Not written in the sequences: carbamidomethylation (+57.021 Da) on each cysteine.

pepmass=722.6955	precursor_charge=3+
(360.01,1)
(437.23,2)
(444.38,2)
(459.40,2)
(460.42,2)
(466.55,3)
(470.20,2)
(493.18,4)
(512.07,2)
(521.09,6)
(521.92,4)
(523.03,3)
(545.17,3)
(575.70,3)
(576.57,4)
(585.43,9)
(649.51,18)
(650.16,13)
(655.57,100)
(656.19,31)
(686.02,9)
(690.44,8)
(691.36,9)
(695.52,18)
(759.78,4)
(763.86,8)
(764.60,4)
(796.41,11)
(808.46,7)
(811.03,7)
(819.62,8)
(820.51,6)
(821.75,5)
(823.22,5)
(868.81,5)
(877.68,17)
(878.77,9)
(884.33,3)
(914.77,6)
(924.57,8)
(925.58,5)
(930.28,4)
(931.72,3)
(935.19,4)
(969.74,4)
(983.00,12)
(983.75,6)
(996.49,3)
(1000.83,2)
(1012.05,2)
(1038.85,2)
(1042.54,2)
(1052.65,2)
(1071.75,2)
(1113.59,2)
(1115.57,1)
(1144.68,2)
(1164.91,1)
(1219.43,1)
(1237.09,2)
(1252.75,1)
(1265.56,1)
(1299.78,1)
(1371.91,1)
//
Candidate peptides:
1. SDPIVQHHSLKQTSSQMSR (confidence 99%)
Formula: C89H148N30O31S; Precursor error: -0.0 ppm; Explained intensity: 49%; Bonds covered: 6 of 18; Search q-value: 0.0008
Peak labels:
796.41: y7
924.57: y8
1052.65: y9
1252.75: y11
877.68: y15(2+)
585.43: y15(3+)
983.00: y17(2+)
655.57: y17(3+)
914.77: b8
686.02: b12(2+)
649.51: y17-H2O(3+)
695.52: y6 or y12(2+)
925.58: y8+i

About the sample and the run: The analysed material came from Gallus gallus. The protease used was trypsin. The experiment used LTQ Orbitrap Velos as its mass spectrometer. The fragment scans are low resolution (about ±0.5 m/z).